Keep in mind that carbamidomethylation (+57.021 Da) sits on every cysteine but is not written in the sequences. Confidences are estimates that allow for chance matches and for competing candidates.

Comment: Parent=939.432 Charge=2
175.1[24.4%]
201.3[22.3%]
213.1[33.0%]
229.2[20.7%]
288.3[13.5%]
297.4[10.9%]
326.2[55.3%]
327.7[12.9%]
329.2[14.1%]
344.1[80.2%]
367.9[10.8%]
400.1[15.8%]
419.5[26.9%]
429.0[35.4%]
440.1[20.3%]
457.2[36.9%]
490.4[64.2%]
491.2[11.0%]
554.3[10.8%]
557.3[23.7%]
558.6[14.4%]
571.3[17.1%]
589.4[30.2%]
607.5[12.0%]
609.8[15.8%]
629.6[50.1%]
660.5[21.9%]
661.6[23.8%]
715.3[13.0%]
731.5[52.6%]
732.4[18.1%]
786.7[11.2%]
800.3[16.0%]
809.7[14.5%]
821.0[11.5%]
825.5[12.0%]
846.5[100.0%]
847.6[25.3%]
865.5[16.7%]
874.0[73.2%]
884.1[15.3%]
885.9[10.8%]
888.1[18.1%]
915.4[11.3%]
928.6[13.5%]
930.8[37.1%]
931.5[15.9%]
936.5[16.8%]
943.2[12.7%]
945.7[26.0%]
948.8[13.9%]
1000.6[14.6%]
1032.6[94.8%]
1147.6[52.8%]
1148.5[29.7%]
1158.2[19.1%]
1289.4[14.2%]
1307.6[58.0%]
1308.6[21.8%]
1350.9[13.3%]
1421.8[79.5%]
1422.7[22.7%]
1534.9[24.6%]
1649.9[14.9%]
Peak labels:
175.1 → y1
201.3 → a2
229.2 → b2
288.3 → y2
326.2 → b3-18
344.1 → b3
419.5 → y3
457.2 → b4
490.4 → y4
491.2 → y4 M+1
554.3 → b5-17
571.3 → b5
589.4 → y5
660.5 → y6
731.5 → y7 or b6
825.5 → y15^2+
846.5 → y8
847.6 → y8 M+1
874.0 → y16^2+
915.4 → b8-18
928.6 → y9-17
930.8 → p-18^2+
945.7 → y9
1032.6 → y10
1147.6 → y11
1148.5 → y11 M+1
1289.4 → b12
1307.6 → y12
1308.6 → y12 M+1
1421.8 → y13
1422.7 → y13 M+1
1534.9 → y14
1649.9 → y15
Candidates: {"MPDLNCDSVDAAVAMIR": "firm, 99%"}
Chemical formula: C76H128N22O27S3
Monoisotopic mass: 1876.8481 Da
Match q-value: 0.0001
From protein: Large ribosomal subunit protein uL11 (rplK, A9W8M0)

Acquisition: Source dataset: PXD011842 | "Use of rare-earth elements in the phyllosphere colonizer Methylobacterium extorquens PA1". Sample organism: Methylorubrum extorquens PA1. Digestion was done with trypsin. The peptide ions were fragmented by HCD; the mass spectrometer was Orbitrap Fusion. Fragment m/z values are accurate only to about 0.5.